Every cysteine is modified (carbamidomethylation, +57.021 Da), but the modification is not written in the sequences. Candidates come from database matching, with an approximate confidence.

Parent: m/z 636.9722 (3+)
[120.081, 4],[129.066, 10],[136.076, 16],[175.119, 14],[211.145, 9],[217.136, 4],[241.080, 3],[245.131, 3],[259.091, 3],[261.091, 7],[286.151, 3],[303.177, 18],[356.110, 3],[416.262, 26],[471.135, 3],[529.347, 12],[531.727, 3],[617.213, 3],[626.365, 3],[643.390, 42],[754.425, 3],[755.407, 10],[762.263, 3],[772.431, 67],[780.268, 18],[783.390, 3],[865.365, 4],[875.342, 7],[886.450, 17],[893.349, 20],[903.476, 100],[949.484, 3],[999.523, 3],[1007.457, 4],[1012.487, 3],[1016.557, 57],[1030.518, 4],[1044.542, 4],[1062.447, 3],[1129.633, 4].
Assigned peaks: y(1) 175.119, y(2) 303.177, y(3) 416.262, y(4) 529.347, y(5) 643.390, y(6) 772.431, y(7) 903.476, y(8) 1016.557, y(9) 1129.633, b(2) 129.066, b(7) 780.268, b(8) 893.349, y(2)-NH3 286.151, y(5)-NH3 626.365, y(6)-H2O 754.425, y(6)-NH3 755.407, y(7)-NH3 886.450, y(8)-NH3 999.523, b(7)-H2O 762.263, b(8)-H2O 875.342, int IM-CO 217.136, int EE-H2O 241.080, int IM 245.131, int EE 259.091, int ME 261.091, imm(Y) 136.076
First choice: GAEEDDYIIMENLIQR 99%
Chemical formula: C81H129N21O30S | Calculated monoisotopic mass: 1907.8935 Da | Error: +0.7 ppm | Share of listed intensity explained: 90% | Bonds covered: 10 of 15 | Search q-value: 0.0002 | Neutral mass: 1907.895 Da

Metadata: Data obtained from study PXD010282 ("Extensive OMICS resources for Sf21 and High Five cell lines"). Species listed for the study: Spodoptera frugiperda and Trichoplusia ni. Conditions of this sample: strain: High Five; material: cells; extract: tryptic peptides, high pH reversed-phase prefractionated; method: MaxQuant Andromeda peak list, HCD FTMS. For digestion, trypsin was used. Fragments with a clear isotope pattern were recalculated as singly charged ions.